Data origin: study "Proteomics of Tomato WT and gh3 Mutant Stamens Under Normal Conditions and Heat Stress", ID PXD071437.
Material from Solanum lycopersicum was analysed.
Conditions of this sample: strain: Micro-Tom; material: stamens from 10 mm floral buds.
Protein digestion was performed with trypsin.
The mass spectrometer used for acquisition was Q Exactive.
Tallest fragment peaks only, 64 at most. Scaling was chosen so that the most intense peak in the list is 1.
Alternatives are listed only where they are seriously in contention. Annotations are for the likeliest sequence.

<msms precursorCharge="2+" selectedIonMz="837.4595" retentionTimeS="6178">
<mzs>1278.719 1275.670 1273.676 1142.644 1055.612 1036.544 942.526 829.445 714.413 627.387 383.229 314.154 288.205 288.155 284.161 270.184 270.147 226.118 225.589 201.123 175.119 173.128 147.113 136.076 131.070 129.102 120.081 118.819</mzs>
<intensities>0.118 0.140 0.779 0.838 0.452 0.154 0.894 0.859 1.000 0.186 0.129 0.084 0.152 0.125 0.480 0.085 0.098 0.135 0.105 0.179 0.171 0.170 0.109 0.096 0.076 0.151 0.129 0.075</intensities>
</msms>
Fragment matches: 714.413 = y6, 942.526 = y8, 829.445 = y7, 1142.644 = y10, 1273.676 = y11, 284.161 = b3-H2O, 1055.612 = y9, 627.387 = y5, 201.123 = b2, 175.119 = y1, 173.128 = a2, 288.205 = y2, 383.229 = b4-H2O, 288.155 = STV internal, 270.147 = STV-H2O internal
Hits:
  ISTVMSLLDSPLEIR - very strong, 99%
Modifications: none
Monoisotopic mass: 1672.9070 Da
Bond coverage: 10 of 14
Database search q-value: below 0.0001
Taxon: Solanum lycopersicum
Observed mass: 1672.904 Da
Order not shown by the fragments: I1-S2, T3-V4, P11-E13